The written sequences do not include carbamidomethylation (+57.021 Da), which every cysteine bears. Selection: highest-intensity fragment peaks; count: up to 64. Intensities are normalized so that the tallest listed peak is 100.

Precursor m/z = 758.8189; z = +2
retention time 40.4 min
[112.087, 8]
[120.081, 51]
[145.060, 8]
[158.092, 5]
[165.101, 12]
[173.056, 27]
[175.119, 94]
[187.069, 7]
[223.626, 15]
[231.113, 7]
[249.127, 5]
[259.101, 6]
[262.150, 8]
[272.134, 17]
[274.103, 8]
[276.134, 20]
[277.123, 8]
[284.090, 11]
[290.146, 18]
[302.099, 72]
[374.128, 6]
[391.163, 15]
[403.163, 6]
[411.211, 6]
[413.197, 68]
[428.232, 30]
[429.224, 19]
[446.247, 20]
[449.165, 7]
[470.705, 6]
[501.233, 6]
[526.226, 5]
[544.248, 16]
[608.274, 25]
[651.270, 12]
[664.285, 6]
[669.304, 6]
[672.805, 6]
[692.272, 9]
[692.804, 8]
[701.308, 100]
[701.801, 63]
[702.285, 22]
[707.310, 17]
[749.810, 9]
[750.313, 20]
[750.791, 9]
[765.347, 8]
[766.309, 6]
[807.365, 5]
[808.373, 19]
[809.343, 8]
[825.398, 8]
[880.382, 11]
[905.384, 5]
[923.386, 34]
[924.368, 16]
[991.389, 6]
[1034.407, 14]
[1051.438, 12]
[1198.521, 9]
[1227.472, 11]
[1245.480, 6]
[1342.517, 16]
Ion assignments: 175.119 = y(1), 290.146 = y(2), 446.247 = y(3), 825.398 = y(6), 413.197 = y(6)^2, 470.705 = y(7)^2, 608.274 = y(9)^2, 672.805 = y(10)^2, 701.308 = y(11)^2, 173.056 = b(2), 302.099 = b(3), 449.165 = b(4), 1342.517 = b(11), 158.092 = y(1)-NH3, 272.134 = y(2)-H2O, 428.232 = y(3)-H2O, 429.224 = y(3)-NH3, 544.248 = y(4)-NH3, 707.310 = y(5)-NH3, 807.365 = y(6)-H2O, 923.386 = y(7)-NH3, 1051.438 = y(8)-NH3, 526.226 = y(8)-NH3^2, 1198.521 = y(9)-NH3, 664.285 = y(10)-NH3^2, 284.090 = b(3)-H2O, 145.060 = a(2), 274.103 = a(3), 749.810 = p-H2O^2, 750.313 = p-NH3^2, 276.134 = internal-FQ, 391.163 = internal-FQD, 112.087 = R-NH3 immonium, 120.081 = F immonium
Call: DGEFQDTYDRDR, 0.99
Elemental formula: C62H89N19O26
Theoretical neutral mass: 1515.6226 Da
Backbone bonds with an ion: 9 of 11
Source protein: DEAD-box ATP-dependent RNA helicase CshB (cshB, A0A0H2UPE7)
Measured neutral mass: 1515.623 Da

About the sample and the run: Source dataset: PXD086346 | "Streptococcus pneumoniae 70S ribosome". Source species: Streptococcus pneumoniae TIGR4. Sample conditions: strain: TIGR4; material: purified 70S ribosome; extract: in-gel trypsin digest, three gel slices. The sample was digested using trypsin. The mass spectrometer used for acquisition was Q Exactive HF.